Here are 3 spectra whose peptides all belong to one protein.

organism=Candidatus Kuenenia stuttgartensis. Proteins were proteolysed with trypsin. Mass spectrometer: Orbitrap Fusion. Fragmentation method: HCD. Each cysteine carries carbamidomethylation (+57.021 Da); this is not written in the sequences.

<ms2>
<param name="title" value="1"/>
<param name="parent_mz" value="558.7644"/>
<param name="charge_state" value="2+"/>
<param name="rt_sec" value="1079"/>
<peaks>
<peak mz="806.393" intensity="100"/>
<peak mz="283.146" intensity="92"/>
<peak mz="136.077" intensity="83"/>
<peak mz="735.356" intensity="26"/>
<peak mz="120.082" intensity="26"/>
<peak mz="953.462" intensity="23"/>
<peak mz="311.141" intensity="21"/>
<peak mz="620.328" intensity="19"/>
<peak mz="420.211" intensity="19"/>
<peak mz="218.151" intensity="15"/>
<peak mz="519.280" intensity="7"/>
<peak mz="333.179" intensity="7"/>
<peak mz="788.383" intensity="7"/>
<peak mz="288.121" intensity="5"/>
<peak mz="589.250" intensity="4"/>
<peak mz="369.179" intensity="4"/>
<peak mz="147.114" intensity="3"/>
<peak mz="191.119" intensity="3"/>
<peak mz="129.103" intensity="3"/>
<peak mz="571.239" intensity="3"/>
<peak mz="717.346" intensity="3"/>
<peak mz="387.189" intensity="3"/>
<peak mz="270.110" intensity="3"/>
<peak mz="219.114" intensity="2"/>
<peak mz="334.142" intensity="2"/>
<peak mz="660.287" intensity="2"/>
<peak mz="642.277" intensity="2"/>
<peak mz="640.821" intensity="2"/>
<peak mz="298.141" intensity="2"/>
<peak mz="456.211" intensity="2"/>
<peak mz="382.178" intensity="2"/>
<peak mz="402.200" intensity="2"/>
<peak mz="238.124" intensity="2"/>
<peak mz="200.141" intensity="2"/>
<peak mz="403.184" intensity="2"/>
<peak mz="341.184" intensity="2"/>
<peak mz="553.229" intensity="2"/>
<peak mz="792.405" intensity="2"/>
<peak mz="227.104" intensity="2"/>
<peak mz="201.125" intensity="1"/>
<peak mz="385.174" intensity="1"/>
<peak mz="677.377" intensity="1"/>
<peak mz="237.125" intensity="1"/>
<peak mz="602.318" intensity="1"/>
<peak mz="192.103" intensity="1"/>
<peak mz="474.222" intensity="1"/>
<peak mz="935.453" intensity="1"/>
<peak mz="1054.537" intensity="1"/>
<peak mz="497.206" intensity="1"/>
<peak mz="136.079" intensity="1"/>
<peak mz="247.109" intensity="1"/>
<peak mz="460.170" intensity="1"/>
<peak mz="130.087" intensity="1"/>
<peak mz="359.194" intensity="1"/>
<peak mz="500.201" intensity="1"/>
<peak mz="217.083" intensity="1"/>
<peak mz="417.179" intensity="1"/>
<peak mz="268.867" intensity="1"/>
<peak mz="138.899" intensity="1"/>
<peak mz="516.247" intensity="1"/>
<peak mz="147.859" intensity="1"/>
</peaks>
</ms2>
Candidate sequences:
- YFADTVSDAK - 0.99
Assignments:
ion	m/z
y1	147.114
y2	218.151
y3	333.179
y4	420.211
y5	519.280
y6	620.328
y7	735.356
y8	806.393
y9	953.462
b2	311.141
b3	382.178
b4	497.206
y1-18	129.103
y1-17	130.087
y2-18	200.141
y2-17	201.125
y4-18	402.200
y4-17	403.184
y6-18	602.318
y7-18	717.346
y8-18	788.383
y9-18	935.453
a2	283.146
internal FA-28	191.119
internal DT	217.083
internal FA	219.114
internal ADT-18	270.110
internal ADT	288.121
internal FAD	334.142
internal ADTV	387.189
imm(F)	120.082
imm(Y)	136.077

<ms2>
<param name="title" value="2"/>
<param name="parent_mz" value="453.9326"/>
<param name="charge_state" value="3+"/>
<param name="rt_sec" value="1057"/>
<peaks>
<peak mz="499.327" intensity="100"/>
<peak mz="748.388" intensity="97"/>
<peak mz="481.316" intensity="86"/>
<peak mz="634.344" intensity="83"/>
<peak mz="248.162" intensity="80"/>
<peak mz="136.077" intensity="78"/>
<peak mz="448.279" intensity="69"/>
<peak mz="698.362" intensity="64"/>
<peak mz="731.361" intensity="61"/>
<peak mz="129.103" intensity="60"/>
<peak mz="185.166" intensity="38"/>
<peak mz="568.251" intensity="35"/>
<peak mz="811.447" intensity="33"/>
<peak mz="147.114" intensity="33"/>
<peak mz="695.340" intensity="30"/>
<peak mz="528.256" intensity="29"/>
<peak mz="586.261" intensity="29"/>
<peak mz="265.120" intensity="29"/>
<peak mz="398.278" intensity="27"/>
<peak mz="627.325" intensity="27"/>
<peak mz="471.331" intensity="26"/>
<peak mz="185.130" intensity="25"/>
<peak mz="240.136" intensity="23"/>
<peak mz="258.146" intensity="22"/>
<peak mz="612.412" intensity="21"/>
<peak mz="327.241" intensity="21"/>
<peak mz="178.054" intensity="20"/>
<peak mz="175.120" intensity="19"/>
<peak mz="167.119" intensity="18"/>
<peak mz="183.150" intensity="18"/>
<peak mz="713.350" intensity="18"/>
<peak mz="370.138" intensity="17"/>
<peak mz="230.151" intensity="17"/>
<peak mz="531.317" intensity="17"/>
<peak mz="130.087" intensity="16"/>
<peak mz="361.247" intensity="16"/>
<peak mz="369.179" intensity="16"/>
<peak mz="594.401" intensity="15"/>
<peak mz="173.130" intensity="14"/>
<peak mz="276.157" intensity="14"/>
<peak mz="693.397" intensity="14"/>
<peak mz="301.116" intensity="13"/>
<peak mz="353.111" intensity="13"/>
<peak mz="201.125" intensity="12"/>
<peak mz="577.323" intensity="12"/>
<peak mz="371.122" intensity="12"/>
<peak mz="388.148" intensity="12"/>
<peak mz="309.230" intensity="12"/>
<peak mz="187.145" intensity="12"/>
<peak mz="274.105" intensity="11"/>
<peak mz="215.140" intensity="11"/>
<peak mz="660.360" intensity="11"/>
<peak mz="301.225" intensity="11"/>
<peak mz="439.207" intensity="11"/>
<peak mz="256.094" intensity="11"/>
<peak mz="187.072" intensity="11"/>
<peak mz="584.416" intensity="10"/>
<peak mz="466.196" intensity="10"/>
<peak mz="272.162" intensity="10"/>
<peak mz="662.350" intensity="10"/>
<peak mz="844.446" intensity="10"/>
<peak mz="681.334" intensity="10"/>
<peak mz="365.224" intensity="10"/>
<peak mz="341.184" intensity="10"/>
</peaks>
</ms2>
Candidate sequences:
- KVVATINGESITK - 0.99
Assignments:
ion	m/z
y1	147.114
y2	248.162
y3	361.247
y4	448.279
y5	577.323
y6	634.344
y7	748.388
b3	327.241
b4	398.278
b5	499.327
b6	612.412
y1-18	129.103
y1-17	130.087
y2-18	230.151
y7-17	731.361
y8-17	844.446
b3-18	309.230
b5-18	481.316
b6-18	594.401
a5	471.331
a6	584.416
internal SI-28	173.130
internal GE	187.072
internal TI-28	187.145
internal SI	201.125
internal TI	215.140
internal GES-18	256.094
internal VAT	272.162
internal GES	274.105
internal NGE	301.116
internal NGES	388.148

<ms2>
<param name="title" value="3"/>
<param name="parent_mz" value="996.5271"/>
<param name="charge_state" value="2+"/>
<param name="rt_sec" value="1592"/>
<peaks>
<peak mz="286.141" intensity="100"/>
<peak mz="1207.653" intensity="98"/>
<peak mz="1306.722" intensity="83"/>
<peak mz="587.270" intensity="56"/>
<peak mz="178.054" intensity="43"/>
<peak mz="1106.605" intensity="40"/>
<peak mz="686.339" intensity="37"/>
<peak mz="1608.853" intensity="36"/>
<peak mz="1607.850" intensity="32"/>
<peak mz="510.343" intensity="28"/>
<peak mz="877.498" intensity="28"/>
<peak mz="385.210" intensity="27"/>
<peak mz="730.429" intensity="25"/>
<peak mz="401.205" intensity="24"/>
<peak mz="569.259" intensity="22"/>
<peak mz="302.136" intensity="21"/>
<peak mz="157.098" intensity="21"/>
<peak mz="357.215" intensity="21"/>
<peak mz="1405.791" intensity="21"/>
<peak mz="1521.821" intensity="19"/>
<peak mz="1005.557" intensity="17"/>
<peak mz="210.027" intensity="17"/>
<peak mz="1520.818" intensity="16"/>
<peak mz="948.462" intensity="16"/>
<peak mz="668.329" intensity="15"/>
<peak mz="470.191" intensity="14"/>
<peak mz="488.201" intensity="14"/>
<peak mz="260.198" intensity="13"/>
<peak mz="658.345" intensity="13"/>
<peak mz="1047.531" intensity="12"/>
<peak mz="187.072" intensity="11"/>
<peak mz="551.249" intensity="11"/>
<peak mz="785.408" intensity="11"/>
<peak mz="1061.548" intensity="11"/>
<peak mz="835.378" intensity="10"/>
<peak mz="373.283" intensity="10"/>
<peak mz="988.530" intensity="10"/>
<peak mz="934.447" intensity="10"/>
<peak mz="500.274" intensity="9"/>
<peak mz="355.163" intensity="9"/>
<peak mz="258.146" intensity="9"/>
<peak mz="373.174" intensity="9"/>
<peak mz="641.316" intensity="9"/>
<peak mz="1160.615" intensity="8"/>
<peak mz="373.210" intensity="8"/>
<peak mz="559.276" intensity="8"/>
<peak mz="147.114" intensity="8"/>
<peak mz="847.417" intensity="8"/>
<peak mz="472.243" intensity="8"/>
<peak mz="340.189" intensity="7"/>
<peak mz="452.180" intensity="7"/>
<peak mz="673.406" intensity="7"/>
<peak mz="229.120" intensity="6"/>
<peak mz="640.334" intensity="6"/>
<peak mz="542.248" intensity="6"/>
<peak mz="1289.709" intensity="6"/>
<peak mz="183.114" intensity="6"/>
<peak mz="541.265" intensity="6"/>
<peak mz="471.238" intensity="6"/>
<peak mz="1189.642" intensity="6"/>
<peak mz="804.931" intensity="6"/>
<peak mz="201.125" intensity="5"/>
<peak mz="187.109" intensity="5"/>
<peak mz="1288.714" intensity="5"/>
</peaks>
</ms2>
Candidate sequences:
- VGEVSDVVTTQFGYHIIK - 0.99
Assignments:
ion	m/z
y1	147.114
y2	260.198
y3	373.283
y4	510.343
y5	673.406
y6	730.429
y7	877.498
y8	1005.557
y9	1106.605
y10	1207.653
y11	1306.722
y12	1405.791
y13	1520.818
y14	1607.850
b2	157.098
b3	286.141
b4	385.210
b5	472.243
b6	587.270
b7	686.339
b8	785.408
y8-17	988.530
y10-18	1189.642
y11-18	1288.714
b6-18	569.259
b7-18	668.329
a3	258.146
a4	357.215
a6	559.276
a7	658.345
internal VT-18	183.114
internal GE	187.072
internal VS	187.109
internal VT	201.125
internal EV	229.120
internal VSD	302.136
internal GEVS	373.174
internal VSDV	401.205
internal GYHI	471.238
y11-18 isotope	1289.709
y13 isotope	1521.821
y14 isotope	1608.853

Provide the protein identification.
peptidylprolyl isomerase (surA, Q1PW67, Kuenenia stuttgartiensis).

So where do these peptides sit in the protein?
KVVATINGESITK (53-65), YFADTVSDAK (166-175), VGEVSDVVTTQFGYHIIK (272-289).

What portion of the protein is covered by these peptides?
12% of the sequence (41 out of 333 residues).